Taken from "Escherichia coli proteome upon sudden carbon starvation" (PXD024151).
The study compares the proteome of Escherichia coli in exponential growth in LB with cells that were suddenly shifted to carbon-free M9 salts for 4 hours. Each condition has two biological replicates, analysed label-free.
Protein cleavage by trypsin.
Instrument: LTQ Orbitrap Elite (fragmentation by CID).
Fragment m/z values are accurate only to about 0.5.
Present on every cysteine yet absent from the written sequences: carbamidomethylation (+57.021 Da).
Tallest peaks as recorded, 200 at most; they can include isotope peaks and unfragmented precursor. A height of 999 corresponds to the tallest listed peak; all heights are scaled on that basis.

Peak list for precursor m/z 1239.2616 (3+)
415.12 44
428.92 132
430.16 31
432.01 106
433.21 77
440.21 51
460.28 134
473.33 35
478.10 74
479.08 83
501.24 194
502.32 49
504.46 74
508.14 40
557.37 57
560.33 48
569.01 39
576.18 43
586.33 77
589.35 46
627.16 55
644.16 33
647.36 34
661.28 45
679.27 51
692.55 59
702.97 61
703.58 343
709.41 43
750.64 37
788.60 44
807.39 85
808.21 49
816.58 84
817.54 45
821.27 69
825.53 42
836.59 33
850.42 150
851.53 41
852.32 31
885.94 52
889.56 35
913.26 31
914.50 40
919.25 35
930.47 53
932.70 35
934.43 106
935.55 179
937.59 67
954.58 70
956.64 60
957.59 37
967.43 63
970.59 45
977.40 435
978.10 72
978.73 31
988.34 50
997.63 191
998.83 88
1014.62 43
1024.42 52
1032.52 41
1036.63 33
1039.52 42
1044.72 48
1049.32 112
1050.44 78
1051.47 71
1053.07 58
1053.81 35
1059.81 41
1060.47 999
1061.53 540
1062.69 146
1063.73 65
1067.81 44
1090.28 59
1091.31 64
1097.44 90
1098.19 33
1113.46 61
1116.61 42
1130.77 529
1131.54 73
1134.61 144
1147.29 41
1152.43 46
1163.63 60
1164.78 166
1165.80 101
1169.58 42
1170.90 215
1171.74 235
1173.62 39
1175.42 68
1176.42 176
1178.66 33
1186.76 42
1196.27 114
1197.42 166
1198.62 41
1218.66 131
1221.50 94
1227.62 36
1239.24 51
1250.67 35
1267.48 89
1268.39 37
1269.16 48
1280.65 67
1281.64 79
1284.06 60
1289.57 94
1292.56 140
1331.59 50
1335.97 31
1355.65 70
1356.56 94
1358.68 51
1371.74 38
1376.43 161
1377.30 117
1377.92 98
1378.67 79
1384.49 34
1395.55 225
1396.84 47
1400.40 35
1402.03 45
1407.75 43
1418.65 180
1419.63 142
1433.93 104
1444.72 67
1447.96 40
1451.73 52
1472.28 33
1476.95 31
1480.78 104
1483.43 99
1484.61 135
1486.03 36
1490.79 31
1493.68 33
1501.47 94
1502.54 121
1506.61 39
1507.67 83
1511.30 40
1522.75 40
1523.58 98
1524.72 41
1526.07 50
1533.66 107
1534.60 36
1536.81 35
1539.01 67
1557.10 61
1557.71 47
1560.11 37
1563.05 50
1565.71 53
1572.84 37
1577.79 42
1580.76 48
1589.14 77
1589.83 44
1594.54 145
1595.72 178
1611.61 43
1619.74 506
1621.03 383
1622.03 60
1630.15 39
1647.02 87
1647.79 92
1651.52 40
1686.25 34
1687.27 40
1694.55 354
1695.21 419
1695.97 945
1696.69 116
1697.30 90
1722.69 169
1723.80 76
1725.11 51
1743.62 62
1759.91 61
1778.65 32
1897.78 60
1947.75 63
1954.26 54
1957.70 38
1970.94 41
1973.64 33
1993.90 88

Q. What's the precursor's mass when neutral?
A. The expression (m/z − 1.00728) × 3 evaluates to 3714.763 Da.

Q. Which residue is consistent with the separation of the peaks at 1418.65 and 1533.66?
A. Observed 115.01, residue mass 115.03, matched to aspartate (D).

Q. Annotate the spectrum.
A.
y(4)	501.24
y(7) +FSD	850.42
y(9) +PL	1060.47
y(11) +ND	1289.57
y(12) +E	1418.65
y(13) +D	1533.66
y(15) +LI	1759.91
y(17) +PH	1993.90
y(17)²⁺	997.63
y(20)²⁺ +FAQ	1170.90
y(23)²⁺ +QEI	1355.65
y(25)²⁺ +SY	1480.78
y(29)²⁺	1695.21
b(10)	1134.61
b(13) +EIF	1523.58
b(25)²⁺	1433.93
b(26)²⁺ +F	1507.67
b(15) or b(30)²⁺	1722.69
y(4) iso1	502.32
y(7) iso1	851.53
y(12) iso1	1419.63
b(13) iso1	1524.72
y(13) iso1	1534.60

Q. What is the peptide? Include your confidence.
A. DLVPDTDSYQEIFAQPHLIDENDPLFSDTQPR
Est. probability: 0.99
Competing matches: none

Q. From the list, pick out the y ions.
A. y4, y7, y9, y11, y12, y13, y15, y17, y20, y23, y25 and y29.

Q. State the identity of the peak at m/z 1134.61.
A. The signal at m/z 1134.61 is annotated b(10): the first 10 residues (DLVPDTDSYQ), charge 1+.

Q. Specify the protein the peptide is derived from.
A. Putative Lon protease homolog (ycbZ, P75867), residues 10 to 41.

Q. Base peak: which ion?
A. The ion y(9) gives the peak at m/z 1060.47; it corresponds to the last 9 residues (PLFSDTQPR), charge 1+.